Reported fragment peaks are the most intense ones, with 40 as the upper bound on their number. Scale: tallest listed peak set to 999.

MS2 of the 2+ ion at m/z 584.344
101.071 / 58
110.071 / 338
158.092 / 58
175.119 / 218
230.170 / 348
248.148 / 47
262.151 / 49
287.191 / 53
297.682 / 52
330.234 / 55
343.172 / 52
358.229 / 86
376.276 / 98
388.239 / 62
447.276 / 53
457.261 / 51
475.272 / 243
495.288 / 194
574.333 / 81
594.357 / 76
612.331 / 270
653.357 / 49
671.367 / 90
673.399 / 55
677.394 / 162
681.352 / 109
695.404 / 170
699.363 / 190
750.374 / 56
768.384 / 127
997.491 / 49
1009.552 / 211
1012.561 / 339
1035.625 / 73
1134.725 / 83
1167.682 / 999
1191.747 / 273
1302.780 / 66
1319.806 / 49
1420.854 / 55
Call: [TMT6plex]-GAHVTINAR 0.99
Molecular formula: C47[13C]4H87N16[15N]O14
Theoretical neutral mass: 1166.6723 Da
Matched intensity: 52%
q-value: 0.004
Protein match: Drebrin-like protein (DBNL, Q9UJU6)
Organism: Homo sapiens
Neutral mass: 1166.673 Da
Order not shown by the fragments: I6-A8
Peak assignments:
101.071 / 58 "unknown"
110.071 / 338 "imm. H"
158.092 / 58 "y1-NH3+"
175.119 / 218 "y1+"
230.170 / 348 "intact tag"
248.148 / 47 "unknown"
262.151 / 49 "unknown"
287.191 / 53 "b1+"
297.682 / 52 "b4++"
330.234 / 55 "a2+"
343.172 / 52 "y3-NH3+"
358.229 / 86 "b2+"
376.276 / 98 "unknown"
388.239 / 62 "unknown"
447.276 / 53 "unknown"
457.261 / 51 "unknown"
475.272 / 243 "unknown"
495.288 / 194 "b3+"
574.333 / 81 "y5+"
594.357 / 76 "b4+"
612.331 / 270 "unknown"
653.357 / 49 "unknown"
671.367 / 90 "unknown"
673.399 / 55 "y6+"
677.394 / 162 "b5-H2O+"
681.352 / 109 "unknown"
695.404 / 170 "b5+"
699.363 / 190 "unknown"
750.374 / 56 "unknown"
768.384 / 127 "unknown"
997.491 / 49 "unknown"
1009.552 / 211 "unknown"
1012.561 / 339 "unknown"
1035.625 / 73 "unknown"
1134.725 / 83 "unknown"
1167.682 / 999 "p+"
1191.747 / 273 "unknown"
1302.780 / 66 "unknown"
1319.806 / 49 "unknown"
1420.854 / 55 "unknown"

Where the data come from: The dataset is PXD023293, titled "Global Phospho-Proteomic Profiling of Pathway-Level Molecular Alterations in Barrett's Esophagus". Sample: Homo sapiens. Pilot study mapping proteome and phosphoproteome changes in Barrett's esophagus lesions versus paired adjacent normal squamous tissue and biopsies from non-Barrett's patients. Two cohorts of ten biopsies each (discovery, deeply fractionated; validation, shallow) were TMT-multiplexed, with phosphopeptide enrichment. Conditions of this sample: material: esophageal biopsy; multiplexed: Barrett's esophagus, paired adjacent normal and non-Barrett's control biopsies. The enzyme used for digestion was trypsin. MS used: Q Exactive HF-X. The peak lists were processed by MaxQuant, which moves fragments of known charge to their 1+ m/z.